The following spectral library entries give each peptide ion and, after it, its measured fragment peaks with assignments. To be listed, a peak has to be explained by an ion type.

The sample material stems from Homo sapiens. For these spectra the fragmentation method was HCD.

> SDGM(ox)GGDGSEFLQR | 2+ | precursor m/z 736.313
175.1201	19	y1
203.0683	8	b2
205.0655	15	internal GM(ox)
260.0889	44	b3
303.1783	22	y2
407.1225	15	b4
416.2639	18	y3
457.1729	4	b6-CH4SO
563.3326	22	y4
603.2841	20	y12-CH4SO++
635.2819	7	y12++
692.3762	22	y5
704.3143	29	p-CH4SO++
727.3060	19	p-H2O++
779.4064	5	y6
819.3978	6	y7-NH3
836.4341	46	y7
951.4584	25	y8
1008.4815	43	y9
1065.5009	100	y10
Certainty: 99%

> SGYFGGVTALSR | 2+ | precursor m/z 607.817
120.0821	17	imm. F
136.0770	92	imm. Y
145.0620	2	b2
173.1298	2	internal VT-CO
175.1206	11	y1
201.1250	3	internal VT
205.0996	2	internal FG
262.1212	3	internal FGG
262.1537	5	y2
283.1465	11	internal YF-CO
290.1166	2	b3-H2O
308.1268	27	b3
311.1425	3	internal YF
375.2388	4	y3
446.2762	7	y4
547.3252	26	y5
598.8119	2	p-H2O++
646.3953	8	y6
703.4186	23	y7
743.4188	2	y8-NH3
760.4363	100	y8
907.5077	49	y9
Certainty: 99%

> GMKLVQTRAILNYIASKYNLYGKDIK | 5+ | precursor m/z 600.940
129.1025	72	y1-H2O
130.0864	12	y1-NH3
136.0758	98	imm. Y
147.1129	26	y1
185.1286	6	internal AI
216.1340	6	internal SK
228.1350	7	internal VQ
242.1867	8	y2-H2O
260.1970	55	y2
375.2238	7	y3
430.2485	9	b4
493.2856	12	b9++
549.8264	25	b10++
560.3432	20	y5
606.3711	21	b11++
621.3461	6	y10++
663.3904	86	b12++
664.8653	20	y11++
665.3674	25	y11++ isotope
691.3768	12	y12-H2O++
700.3824	100	y12++
722.3995	7	b19+++
723.4030	23	y6
736.4097	6	b13-NH3++
744.9216	41	b13++
756.9264	20	y13++
950.5318	13	y8
1113.6005	15	y9
Certainty: 99%